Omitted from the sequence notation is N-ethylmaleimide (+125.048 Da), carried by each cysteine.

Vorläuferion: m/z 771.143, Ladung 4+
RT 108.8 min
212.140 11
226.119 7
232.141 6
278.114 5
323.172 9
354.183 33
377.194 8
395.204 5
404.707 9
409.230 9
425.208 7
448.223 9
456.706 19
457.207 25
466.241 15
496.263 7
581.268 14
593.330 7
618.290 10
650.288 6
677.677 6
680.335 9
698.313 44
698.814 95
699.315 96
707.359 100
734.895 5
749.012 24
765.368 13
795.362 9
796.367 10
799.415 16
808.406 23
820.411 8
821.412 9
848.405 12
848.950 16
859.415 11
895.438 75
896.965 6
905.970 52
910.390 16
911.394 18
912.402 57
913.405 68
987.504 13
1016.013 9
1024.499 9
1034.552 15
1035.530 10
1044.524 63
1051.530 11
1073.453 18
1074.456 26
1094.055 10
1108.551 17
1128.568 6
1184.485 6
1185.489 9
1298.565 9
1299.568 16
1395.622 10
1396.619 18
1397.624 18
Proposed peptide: KVTYTPTSGVPHTVEVNYGGVSTPNSPHR, very high, 99%
Molecular formula: C135H209N39O44
Theoretical neutral mass: 3080.5316 Da
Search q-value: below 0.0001
Protein's organism: Drosophila melanogaster
Matched peaks:
- 278.114: internal NY
- 354.183: y6++
- 404.707: y7++
- 409.230: y3+
- 448.223: y8++
- 496.263: y4+
- 593.330: b5+
- 677.677: b19+++
- 707.359: y6+
- 734.895: b14++
- 799.415: b15++
- 808.406: y7+
- 848.405: y16-NH3++
- 848.950: b16++
- 895.438: y8+
- 896.965: b17-H2O++
- 905.970: b17++
- 987.504: b18++
- 1016.013: b19++
- 1024.499: y19++
- 1034.552: b10+
- 1044.524: b20++
- 1051.530: y10+
- 1094.055: b21++
- 1108.551: y11+
- 1128.568: b22-H2O++
Probable co-eluting peptide: YGRPQYM[Oxidation]PPQYDDVDAYGR, charge 3, m/z 769.68; its peaks: y2+ 232.141, b3+ 377.194, y3+ 395.204, y4+ 466.241, y5+ 581.268, y6+ 680.335, b6+ 765.368, y7+ 795.362, y8+ 910.390, b7+ 912.402, y9+ 1073.453, y11+ 1298.565, y12+ 1395.622, b11+ 1397.624

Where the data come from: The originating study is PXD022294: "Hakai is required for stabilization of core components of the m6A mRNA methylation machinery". organism=Drosophila melanogaster. Sample details: strain: S2R+; material: cells; genotype: control knockdown (lacZ dsRNA). Digestion protease: trypsin. For these measurements the instrument was Q Exactive Plus and fragmentation was done by HCD.